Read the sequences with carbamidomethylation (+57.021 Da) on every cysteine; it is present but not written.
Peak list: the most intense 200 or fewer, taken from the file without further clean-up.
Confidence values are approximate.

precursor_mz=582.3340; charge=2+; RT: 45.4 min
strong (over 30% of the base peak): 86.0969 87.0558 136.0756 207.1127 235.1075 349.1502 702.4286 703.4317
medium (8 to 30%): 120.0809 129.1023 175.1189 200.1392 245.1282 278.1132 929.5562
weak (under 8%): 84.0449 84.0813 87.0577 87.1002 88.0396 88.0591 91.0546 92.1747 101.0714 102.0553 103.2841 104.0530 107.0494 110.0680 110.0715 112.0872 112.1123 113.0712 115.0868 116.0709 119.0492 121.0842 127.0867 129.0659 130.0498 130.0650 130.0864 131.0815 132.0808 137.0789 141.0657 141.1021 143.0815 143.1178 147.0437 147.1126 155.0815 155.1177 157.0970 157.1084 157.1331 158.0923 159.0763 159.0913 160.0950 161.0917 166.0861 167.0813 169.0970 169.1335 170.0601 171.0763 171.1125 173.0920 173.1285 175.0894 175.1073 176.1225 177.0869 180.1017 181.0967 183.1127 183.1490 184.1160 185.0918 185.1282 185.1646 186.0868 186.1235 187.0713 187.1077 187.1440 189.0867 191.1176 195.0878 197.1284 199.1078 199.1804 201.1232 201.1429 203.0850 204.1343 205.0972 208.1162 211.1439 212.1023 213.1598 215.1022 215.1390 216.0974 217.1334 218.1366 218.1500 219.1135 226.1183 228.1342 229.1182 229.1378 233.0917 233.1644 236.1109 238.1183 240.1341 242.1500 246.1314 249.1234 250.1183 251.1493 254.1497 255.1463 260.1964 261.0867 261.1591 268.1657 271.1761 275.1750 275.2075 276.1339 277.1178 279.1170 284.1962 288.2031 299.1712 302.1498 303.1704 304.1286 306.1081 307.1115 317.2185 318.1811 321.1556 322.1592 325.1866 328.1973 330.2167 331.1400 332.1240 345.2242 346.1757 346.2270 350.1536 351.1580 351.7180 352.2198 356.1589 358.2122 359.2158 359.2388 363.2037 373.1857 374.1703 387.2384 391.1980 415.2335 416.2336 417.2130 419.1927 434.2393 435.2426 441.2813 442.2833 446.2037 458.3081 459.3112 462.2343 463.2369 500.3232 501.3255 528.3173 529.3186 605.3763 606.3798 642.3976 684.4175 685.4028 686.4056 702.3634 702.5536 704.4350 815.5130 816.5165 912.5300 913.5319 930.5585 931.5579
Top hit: AYNIPFIGIR, 99%
Monoisotopic mass: 1162.6499 Da
Bonds covered: 8 of 9
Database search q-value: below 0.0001
Organism: Aliivibrio salmonicida
Measured neutral mass: 1162.653 Da
Order not shown by the fragments: A1-Y2
Peak assignments: imm L/I 86.0969, imm N 87.0558, imm L/I iso1 87.1002, imm R-NH3 112.0872, imm F 120.0809, imm F iso1 121.0842, imm Y 136.0756, imm Y iso1 137.0789, int IG-CO 143.1178, y1-H2O 157.1084, y1-NH3 158.0923, int IG 171.1125, y1 175.1189, y1 iso1 176.1225, int IP-CO 183.1490, int NI-CO 200.1392, int NI-CO iso1 201.1429, a2 207.1127, a2 iso1 208.1162, int IP 211.1439, int PF-CO 217.1334, int PF-CO iso1 218.1366, int NI 228.1342, int NI iso1 229.1378, int FI-CO 233.1644, b2 235.1075, b2 iso1 236.1109, int PF 245.1282, int PF iso1 246.1314, int YN-CO 250.1183, int FI 261.1591, y2-NH3 271.1761, int YN 278.1132, int YN iso1 279.1170, int IGI 284.1962, y2 288.2031, int FIG 318.1811, a3 321.1556, a3 iso1 322.1592, int NIP 325.1866, y3-NH3 328.1973, b3-H2O 331.1400, b3-NH3 332.1240, y3 345.2242, y3 iso1 346.2270, b3 349.1502, b3 iso1 350.1536, b3 iso2 351.1580, y6++ 351.7180, y6++ iso1 352.2198, int IPF 358.2122, int IPF iso1 359.2158, int YNI 391.1980, int PFIG 415.2335, int PFIG iso1 416.2336, a4 434.2393, a4 iso1 435.2426, y4-NH3 441.2813, y4-NH3 iso1 442.2833, y4 458.3081, y4 iso1 459.3112, b4 462.2343, b4 iso1 463.2369, int PFIGI 528.3173, int PFIGI iso1 529.3186, y5 605.3763, y5 iso1 606.3798, y6-NH3 685.4028, y6-NH3 iso1 686.4056, y6 702.4286, y6 iso1 703.4317, y6 iso2 704.4350, y7 815.5130, y7 iso1 816.5165, y8-NH3 912.5300, y8-NH3 iso1 913.5319, y8 929.5562, y8 iso1 930.5585, y8 iso2 931.5579

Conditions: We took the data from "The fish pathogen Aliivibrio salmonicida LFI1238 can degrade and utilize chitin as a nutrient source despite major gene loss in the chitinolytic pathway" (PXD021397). The sample analysed here came from Aliivibrio salmonicida LFI1238. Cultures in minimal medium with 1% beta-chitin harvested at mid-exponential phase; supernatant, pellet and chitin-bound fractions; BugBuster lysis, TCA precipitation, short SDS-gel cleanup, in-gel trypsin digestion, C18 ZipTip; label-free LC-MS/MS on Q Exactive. Protease used: trypsin. Instrument used: Q Exactive. Fragmentation used: HCD.